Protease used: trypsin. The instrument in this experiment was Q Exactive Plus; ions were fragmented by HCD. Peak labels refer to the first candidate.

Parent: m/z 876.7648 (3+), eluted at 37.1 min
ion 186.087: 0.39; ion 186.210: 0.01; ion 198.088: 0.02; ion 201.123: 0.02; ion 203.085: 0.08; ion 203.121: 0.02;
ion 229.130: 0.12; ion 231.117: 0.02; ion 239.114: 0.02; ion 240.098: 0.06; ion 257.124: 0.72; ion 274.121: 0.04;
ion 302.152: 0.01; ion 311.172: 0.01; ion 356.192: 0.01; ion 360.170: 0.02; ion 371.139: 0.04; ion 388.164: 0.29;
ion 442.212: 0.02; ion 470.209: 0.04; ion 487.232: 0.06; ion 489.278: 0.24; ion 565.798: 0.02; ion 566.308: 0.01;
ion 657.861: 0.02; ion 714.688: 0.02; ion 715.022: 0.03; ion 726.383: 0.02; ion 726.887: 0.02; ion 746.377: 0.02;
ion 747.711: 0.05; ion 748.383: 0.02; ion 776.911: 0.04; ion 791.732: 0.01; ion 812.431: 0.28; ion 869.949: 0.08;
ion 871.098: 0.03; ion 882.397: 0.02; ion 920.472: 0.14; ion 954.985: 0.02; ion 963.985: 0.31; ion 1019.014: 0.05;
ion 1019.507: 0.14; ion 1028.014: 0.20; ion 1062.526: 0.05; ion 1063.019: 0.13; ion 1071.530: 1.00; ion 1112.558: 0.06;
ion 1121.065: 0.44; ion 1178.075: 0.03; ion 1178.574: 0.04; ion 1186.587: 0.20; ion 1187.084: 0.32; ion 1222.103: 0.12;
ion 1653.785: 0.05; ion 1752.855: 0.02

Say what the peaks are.
y4+ at 489.278, y7+ +AAD at 746.377, y10++ +RVE at 565.798, y12++ +AL at 657.861, y13++ +H at 726.383, y14++ +T at 776.911, y15++ +A at 812.431, y16++ +D at 869.949, y17++ +T at 920.472, y18++ +S at 963.985, y19++ +Q at 1028.014, y20++ +S at 1071.530, y21++ +V at 1121.065, y22++ +M at 1186.587, y23++ +A at 1222.103, b2+ +NA at 186.087, b3+ +A at 257.124, b4+ +M at 388.164, b5+ +V at 487.232, y18-H2O++ at 954.985, y19-H2O++ at 1019.014, y19-NH3++ at 1019.507, y20-H2O++ at 1062.526, y20-NH3++ at 1063.019, y22-NH3++ at 1178.075, b3-H2O+ at 239.114, b3-NH3+ at 240.098, b4-NH3+ at 371.139, b5-NH3+ at 470.209, a3+ at 229.130, a4+ at 360.170, p-NH3+++ at 871.098, int(LS) at 201.123, int(AM) at 203.085, int(MV-CO) at 203.121, int(MV) at 231.117, int(AAM) at 274.121, int(AMV) at 302.152, y13++ 13C at 726.887, y22-NH3++ 13C at 1178.574, y22++ 13C at 1187.084

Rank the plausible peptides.
NAAMVSQSTDATHALRVEAADLSNR (confidence 99%)